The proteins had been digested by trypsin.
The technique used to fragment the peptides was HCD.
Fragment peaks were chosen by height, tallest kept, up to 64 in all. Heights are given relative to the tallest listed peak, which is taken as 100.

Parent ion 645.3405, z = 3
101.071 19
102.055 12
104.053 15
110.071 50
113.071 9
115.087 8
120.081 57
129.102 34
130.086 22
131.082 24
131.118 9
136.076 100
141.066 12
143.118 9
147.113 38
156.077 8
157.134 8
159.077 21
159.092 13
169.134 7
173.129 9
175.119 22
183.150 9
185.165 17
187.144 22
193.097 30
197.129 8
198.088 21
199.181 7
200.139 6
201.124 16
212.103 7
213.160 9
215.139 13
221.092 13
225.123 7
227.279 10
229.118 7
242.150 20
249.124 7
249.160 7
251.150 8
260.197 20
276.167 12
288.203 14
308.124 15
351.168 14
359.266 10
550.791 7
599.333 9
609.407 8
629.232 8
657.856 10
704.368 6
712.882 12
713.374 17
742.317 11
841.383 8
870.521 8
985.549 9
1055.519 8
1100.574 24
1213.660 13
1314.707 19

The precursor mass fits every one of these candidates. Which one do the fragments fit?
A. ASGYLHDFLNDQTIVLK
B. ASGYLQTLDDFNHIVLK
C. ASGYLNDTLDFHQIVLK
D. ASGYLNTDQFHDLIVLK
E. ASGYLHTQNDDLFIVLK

Pick B, ASGYLQTLDDFNHIVLK. Matched b and y ions stand at 4 for A, 12 for B, 4 for C, 4 for D and 4 for E.

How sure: near certain, 99%
Interpreted peaks: {"147.113": "y1", "260.197": "y2", "359.266": "y3", "609.407": "y5", "870.521": "y7", "985.549": "y8", "1100.574": "y9", "550.791": "y9^2+", "1213.660": "y10", "1314.707": "y11", "657.856": "y11^2+", "159.077": "b2", "129.102": "y1-H2O", "130.086": "y1-NH3", "712.882": "y12-H2O^2+", "713.374": "y12-NH3^2+", "141.066": "b2-H2O", "198.088": "b3-H2O", "131.082": "a2", "185.165": "int(IV-CO)", "187.144": "int(TL-CO)", "193.097": "int(GY-CO)", "197.129": "int(TL-H2O)", "201.124": "int(LD-CO)", "213.160": "int(IV)", "215.139": "int(TL)", "221.092": "int(GY)", "229.118": "int(LD)", "242.150": "int(LQ)", "251.150": "int(HI)", "308.124": "int(SGY)", "101.071": "immonium Q", "110.071": "immonium H", "120.081": "immonium F", "136.076": "immonium Y"}